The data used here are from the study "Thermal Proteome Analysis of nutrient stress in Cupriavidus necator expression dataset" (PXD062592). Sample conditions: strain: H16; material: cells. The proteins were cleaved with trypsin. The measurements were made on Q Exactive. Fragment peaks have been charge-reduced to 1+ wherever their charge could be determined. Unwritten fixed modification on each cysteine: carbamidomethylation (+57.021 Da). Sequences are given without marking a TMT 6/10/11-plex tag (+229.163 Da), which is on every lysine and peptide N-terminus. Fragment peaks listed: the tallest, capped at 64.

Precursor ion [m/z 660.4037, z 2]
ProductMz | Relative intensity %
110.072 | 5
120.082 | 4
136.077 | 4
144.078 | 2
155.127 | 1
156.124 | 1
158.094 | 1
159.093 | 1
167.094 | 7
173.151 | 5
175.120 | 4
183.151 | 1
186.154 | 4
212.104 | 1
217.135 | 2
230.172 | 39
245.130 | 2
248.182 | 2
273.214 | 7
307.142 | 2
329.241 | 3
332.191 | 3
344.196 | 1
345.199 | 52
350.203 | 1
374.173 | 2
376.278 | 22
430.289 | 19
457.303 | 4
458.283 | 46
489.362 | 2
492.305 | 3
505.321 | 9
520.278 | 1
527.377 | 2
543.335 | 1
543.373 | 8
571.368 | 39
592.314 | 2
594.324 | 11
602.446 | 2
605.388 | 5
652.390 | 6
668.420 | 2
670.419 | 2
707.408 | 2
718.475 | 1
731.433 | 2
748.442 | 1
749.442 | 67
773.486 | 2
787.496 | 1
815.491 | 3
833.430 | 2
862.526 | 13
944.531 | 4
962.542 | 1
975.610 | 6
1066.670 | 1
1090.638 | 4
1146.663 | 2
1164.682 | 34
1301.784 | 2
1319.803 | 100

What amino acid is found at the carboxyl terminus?
That is lysine (K).

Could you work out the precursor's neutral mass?
The expression (m/z − 1.00728) × 2 evaluates to 1318.793 Da.

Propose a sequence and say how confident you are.
DILPFEK
Confidence: 99%
Competing matches: none found

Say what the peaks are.
120.08 = immonium F, 217.14 = internal PF-CO, 230.17 = cleaved tag, 245.13 = internal PF, 345.20 = b(1), 374.17 = internal PFE, 376.28 = y(1), 430.29 = a(2), 458.28 = b(2), 505.32 = y(2), 543.37 = a(3), 571.37 = b(3), 652.39 = y(3), 668.42 = b(4), 731.43 = y(4)-H2O, 749.44 = y(4), 787.50 = a(5), 815.49 = b(5), 862.53 = y(5), 944.53 = b(6), 975.61 = y(6), 1319.80 = precursor

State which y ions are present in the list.
y1, y2, y3, y4, y5 and y6.

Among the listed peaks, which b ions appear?
b1, b2, b3, b4, b5 and b6.